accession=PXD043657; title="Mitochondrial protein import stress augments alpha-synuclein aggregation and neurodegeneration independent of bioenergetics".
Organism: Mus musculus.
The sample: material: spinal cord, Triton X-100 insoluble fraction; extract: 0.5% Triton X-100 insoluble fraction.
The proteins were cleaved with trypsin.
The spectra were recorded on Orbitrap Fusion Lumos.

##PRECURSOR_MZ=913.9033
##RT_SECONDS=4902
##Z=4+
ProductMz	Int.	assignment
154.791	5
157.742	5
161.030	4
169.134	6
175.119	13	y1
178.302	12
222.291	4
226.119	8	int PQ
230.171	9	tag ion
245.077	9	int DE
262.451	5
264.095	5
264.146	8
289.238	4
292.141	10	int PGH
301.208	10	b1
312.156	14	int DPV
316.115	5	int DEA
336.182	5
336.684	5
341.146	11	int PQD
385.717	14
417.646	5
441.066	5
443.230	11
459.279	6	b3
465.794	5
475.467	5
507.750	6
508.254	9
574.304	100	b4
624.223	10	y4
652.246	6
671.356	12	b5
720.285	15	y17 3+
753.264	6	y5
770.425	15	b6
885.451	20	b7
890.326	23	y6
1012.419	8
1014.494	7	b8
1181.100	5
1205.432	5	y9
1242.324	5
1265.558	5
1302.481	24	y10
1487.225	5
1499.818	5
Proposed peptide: (+229.16)-ATGDPVDEAAALPGHPQDTYDPEADHEC(+57.02)C(+57.02)ER
How sure: 0.90
Calculated monoisotopic mass: 3651.5681 Da
Precursor mass error: +4.4 ppm
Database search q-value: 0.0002
Species: Mus musculus
Measured neutral mass: 3651.584 Da
Peptide ends: one end was not made by the enzyme
Order not fixed by the main ion series: T2-G3, A9-G14, H15-D21, E23-D25, C28-E30